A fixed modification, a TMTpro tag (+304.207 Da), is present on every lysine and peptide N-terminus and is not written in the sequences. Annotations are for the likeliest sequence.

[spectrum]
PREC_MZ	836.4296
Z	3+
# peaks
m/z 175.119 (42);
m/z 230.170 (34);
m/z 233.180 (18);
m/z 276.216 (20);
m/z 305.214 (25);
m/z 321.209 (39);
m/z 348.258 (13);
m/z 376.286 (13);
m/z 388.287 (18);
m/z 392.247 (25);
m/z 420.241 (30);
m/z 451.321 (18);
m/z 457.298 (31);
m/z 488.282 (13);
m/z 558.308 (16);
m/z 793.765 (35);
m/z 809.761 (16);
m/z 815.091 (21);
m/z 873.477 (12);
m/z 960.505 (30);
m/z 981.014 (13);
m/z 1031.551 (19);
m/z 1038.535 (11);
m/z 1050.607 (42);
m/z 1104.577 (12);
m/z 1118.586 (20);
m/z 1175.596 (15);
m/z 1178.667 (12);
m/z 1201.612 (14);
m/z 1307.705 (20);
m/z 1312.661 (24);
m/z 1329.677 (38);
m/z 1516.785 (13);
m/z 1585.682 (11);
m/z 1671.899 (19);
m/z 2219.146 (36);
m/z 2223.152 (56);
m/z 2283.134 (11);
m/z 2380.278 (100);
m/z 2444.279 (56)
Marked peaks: 175.119 = y1 +R, 488.282 = y4 +LAE, 873.477 = y8, 960.505 = y9 +S, 1031.551 = y10 +A, 1118.586 = y11 +S, 420.241 = b1 +D, 1201.612 = y12-64, 1329.677 = y13-64, 1050.607 = b4-64, 1178.667 = b5-64, 392.247 = a1, 815.091 = precursor-64^3+, 305.214 = whole tag
Suggested sequence: DM(ox)KDQM(ox)SASSVQALAER (confidence 0.90)
Elemental formula: C90[13C]14H177N25[15N]4O37S2
Theoretical neutral mass: 2506.2653 Da
Share of listed intensity explained: 34%
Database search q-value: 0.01
Precursor neutral mass: 2506.267 Da

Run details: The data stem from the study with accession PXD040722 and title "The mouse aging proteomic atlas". The analysed material came from Mus musculus. Experimental condition: strain: C57BL/6J; genotype: wild type; mixed in run: ages 6, 15, 24 and 30 months. Proteolysis was carried out with trypsin. Run on Orbitrap Fusion Lumos.